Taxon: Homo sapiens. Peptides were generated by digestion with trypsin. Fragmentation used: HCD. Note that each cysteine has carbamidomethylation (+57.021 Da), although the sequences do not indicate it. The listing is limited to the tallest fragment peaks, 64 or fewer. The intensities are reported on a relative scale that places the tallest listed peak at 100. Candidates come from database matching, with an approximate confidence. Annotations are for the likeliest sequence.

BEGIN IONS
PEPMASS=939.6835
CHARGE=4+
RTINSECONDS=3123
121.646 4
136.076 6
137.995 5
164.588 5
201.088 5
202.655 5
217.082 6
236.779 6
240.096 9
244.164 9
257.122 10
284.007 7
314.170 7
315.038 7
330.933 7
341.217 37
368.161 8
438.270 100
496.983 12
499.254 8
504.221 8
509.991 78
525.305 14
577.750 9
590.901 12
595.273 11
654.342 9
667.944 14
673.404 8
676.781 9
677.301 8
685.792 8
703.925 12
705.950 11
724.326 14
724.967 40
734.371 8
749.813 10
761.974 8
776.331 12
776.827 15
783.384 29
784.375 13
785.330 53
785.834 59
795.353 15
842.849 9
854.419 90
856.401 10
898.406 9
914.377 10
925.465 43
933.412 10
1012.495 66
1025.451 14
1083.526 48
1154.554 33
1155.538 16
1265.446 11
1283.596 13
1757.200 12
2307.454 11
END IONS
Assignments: 136.076 is Imm-Y; 201.088 is internal EA; 217.082 is internal ES; 244.164 is y2; 257.122 is internal QQ; 314.170 is internal LEA; 341.217 is y3; 438.270 is y4; 504.221 is b10-H2O 2+; 525.305 is y5; 577.750 is b11 2+; 595.273 is b6; 654.342 is y6; 676.781 is b13-H2O 2+; 685.792 is b13 2+; 724.326 is b7; 749.813 is b14 2+; 776.331 is b15-H2O 2+; 776.827 is b15-NH3 2+; 783.384 is y7; 785.330 is b15 2+; 785.834 is b15 2+ iso1; 795.353 is b8; 854.419 is y8; 925.465 is y9; 1012.495 is y10; 1025.451 is b10; 1083.526 is y11; 1154.554 is y12; 1283.596 is y13
Best hit: SAHGELEATEESEQALYEQQQLEAASAAEESPPPK with an M+1 precursor
Match confidence: 0.90
PTMs: none
Formula: C158H244N42O64
Matched intensity: 66%
Protein: Zinc finger protein 76 (ZNF76, P36508)